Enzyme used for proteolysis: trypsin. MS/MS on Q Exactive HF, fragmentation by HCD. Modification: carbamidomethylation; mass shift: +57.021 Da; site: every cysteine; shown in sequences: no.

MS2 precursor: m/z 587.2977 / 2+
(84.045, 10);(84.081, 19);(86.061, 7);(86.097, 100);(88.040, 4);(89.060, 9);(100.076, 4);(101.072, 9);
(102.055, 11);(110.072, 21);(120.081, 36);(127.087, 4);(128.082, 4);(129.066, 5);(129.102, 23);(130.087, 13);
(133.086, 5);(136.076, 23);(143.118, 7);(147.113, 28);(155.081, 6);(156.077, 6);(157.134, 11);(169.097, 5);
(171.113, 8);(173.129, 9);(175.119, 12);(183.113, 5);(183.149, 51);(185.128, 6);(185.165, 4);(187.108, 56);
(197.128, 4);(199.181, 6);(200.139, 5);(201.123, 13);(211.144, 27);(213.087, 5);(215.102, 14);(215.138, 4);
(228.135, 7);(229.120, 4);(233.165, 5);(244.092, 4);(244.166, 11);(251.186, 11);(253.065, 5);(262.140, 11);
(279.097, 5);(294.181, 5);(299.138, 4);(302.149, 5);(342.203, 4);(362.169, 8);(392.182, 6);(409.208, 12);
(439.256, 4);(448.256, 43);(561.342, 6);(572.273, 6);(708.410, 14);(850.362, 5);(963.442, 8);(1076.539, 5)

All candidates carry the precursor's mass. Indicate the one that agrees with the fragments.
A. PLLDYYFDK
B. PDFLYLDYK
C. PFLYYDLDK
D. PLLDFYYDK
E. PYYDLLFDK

Answer: A (PLLDYYFDK). b and y ions with a match: 9 for A, 3 for B, 3 for C, 7 for D and 4 for E.

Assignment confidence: almost certain
Interpreted peaks: 147.113 (y1) | 262.140 (y2) | 409.208 (y3) | 572.273 (y4) | 850.362 (y6) | 963.442 (y7) | 1076.539 (y8) | 211.144 (b2) | 439.256 (b4) | 129.102 (y1-H2O) | 130.087 (y1-NH3) | 392.182 (y3-NH3) | 183.149 (a2) | 201.123 (internal-LD-CO) | 229.120 (internal-LD) | 279.097 (internal-DY) | 342.203 (internal-LLD) | 84.081 (imm K-NH3) | 86.097 (imm L/I) | 88.040 (imm D) | 120.081 (imm F) | 136.076 (imm Y)